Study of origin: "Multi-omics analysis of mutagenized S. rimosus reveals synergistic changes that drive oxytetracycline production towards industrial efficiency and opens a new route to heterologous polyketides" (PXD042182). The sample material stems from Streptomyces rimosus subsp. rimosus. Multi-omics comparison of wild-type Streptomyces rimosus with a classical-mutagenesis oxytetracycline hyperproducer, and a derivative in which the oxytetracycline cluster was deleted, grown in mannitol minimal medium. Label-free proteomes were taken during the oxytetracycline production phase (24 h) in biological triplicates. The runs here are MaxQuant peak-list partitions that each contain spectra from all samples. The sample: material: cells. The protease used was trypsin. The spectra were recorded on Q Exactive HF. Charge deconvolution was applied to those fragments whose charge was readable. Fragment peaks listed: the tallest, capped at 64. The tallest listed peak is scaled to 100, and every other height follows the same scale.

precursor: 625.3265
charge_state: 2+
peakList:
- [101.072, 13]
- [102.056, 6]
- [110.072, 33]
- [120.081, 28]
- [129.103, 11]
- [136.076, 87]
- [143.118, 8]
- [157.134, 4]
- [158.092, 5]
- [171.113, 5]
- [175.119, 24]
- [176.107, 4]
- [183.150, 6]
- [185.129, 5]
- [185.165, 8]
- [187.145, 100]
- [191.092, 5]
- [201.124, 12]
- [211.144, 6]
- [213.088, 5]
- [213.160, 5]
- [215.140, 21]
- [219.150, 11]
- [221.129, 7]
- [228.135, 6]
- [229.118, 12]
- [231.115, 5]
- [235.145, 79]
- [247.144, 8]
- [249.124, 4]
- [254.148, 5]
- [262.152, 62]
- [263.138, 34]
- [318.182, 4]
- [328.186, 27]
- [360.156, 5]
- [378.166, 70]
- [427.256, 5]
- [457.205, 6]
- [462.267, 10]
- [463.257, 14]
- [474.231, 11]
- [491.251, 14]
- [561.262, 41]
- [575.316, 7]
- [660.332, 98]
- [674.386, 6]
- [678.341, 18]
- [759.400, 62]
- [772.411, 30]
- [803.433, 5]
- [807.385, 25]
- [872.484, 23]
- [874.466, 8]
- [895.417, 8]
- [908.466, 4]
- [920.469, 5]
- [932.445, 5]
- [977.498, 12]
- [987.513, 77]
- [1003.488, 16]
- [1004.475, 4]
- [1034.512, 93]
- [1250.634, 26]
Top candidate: YVDLVVSPDSR [near certain]
Chemical formula: C55H88N14O19
Error: +2.7 ppm
Intensity explained: 57%
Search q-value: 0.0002
Protein: Lysine--tRNA ligase (lysX1, A0ABY3YUJ0)
Position in protein: 769-779
Organism: Streptomyces rimosus
Observed mass: 1248.638 Da
Fragment assignments: imm. Y at 136.076 | y1-NH3 at 158.092 | y1 at 175.119 | internal-LV-CO at 185.165 | internal-DL-CO at 201.124 | internal-PD at 213.088 | internal-LV at 213.160 | internal-DL at 229.118 | a2 at 235.145 | y2 at 262.152 | b2 at 263.138 | internal-VDL at 328.186 | b3-H2O at 360.156 | b3 at 378.166 | internal-VDLV at 427.256 | y4-NH3 at 457.205 | a4 at 463.257 | y4 at 474.231 | b4 at 491.251 | y5 at 561.262 | y6 at 660.332 | y7 at 759.400 | y8 at 872.484 | y9 at 987.513